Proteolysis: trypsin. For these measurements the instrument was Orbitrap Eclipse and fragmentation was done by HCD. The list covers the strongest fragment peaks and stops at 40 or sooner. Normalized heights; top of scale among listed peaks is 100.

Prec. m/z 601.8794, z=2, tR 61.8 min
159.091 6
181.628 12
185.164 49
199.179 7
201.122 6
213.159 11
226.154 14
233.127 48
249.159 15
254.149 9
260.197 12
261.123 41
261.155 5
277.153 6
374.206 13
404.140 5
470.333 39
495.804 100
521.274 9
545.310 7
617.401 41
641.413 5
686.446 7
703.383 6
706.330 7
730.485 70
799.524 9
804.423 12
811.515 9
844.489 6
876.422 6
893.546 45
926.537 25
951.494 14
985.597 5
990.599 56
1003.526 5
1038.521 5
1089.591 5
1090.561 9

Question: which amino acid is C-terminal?
Lysine, written K.

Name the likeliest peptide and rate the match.
VIPYIFPLLK, probability 99%

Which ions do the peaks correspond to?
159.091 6 ?
181.628 12 ?
185.164 49 a2
199.179 7 ?
201.122 6 ?
213.159 11 b2
226.154 14 ?
233.127 48 int PY-CO
249.159 15 int YI-CO
254.149 9 ?
260.197 12 y2
261.123 41 int PY
261.155 5 ?
277.153 6 int YI
374.206 13 int IPY
404.140 5 ?
470.333 39 y4
495.804 100 y8++
521.274 9 int PYIF
545.310 7 ?
617.401 41 y5
641.413 5 ?
686.446 7 ?
703.383 6 ?
706.330 7 ?
730.485 70 y6
799.524 9 ?
804.423 12 ?
811.515 9 ?
844.489 6 ?
876.422 6 ?
893.546 45 y7
926.537 25 ?
951.494 14 ?
985.597 5 ?
990.599 56 y8
1003.526 5 ?
1038.521 5 ?
1089.591 5 ?
1090.561 9 ?